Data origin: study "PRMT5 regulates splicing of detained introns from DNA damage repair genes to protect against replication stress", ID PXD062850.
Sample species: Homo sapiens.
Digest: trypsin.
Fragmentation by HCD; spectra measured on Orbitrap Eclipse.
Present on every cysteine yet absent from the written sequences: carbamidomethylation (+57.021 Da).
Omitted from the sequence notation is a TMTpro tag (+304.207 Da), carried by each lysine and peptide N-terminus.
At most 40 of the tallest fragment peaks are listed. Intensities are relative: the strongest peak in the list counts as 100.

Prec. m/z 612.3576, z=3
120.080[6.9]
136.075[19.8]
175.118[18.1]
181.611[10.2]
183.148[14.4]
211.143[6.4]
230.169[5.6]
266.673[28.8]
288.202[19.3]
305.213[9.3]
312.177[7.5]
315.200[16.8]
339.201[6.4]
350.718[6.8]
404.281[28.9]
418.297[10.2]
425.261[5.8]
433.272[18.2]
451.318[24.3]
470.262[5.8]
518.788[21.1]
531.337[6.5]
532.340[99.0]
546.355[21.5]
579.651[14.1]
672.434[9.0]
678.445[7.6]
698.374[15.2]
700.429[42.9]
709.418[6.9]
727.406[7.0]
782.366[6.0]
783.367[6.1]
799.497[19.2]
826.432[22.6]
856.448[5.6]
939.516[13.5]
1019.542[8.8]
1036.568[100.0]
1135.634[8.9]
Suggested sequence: VQPAVPLQCLLHR
Estimated probability: 99%
Modifications: only the fixed ones
Molecular formula: C76[13C]7H140N22[15N]2O20S
Intensity explained: 65%
Source protein: WD repeat-containing protein 81 (WDR81, Q562E7)
Protein positions: 757-769
Protein's organism: Homo sapiens
Order not shown by the fragments: P3-A4, C9-L10
Identified fragments:
* 175.12 = y1
* 183.15 = int. PL-28
* 211.14 = int. PL
* 305.21 = intact tag
* 312.18 = y2
* 339.20 = int. PLQ
* 404.28 = b1
* 425.26 = y3
* 470.26 = y7^2
* 518.79 = y8^2
* 532.34 = b2
* 672.43 = a4
* 698.37 = y5
* 700.43 = b4
* 799.50 = b5
* 826.43 = y6
* 939.52 = y7
* 1019.54 = y8-17
* 1036.57 = y8
* 1135.63 = y9